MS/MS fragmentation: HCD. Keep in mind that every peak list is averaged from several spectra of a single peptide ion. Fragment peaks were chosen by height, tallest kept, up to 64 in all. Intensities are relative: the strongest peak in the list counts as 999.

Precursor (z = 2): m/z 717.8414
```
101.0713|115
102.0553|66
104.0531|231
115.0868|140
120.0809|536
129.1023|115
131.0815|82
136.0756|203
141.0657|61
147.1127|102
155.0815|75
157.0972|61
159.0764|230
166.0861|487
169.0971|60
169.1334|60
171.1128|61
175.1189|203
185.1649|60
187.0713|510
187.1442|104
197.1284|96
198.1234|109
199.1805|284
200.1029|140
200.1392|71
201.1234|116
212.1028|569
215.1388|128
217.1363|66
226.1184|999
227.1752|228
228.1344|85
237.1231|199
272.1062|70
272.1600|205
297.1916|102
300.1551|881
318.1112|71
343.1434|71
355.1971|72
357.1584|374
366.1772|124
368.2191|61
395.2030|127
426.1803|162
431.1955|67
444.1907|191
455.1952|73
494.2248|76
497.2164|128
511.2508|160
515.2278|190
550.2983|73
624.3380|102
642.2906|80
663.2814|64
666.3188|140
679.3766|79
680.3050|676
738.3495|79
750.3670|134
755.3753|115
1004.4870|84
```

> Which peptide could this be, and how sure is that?
GEIMPNIPQMSAF - very strong

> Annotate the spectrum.
Imm-Q 101.0713 | Imm-E 102.0553 | Imm-M 104.0531 | Imm-F 120.0809 | a2 159.0764 | y1 166.0861 | b2 187.0713 | y2 237.1231 | a3 272.1600 | b3 300.1551 | internal MPN 343.1434 | internal PQM 357.1584 | b4 431.1955 | internal PQMS 444.1907 | y4 455.1952 | internal PQMSA 515.2278 | internal PNIPQ 550.2983 | b6 642.2906 | y6-NH3 663.2814 | y6 680.3050 | b7-NH3 738.3495 | b7 755.3753 | y9 1004.4870

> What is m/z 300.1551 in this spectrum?
The annotation at m/z 300.1551 is b3, which stands for the first 3 residues (GEI), charge 1+.

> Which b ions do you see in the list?
b2, b3, b4, b6 and b7.

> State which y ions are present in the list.
y1, y2, y4, y6 and y9.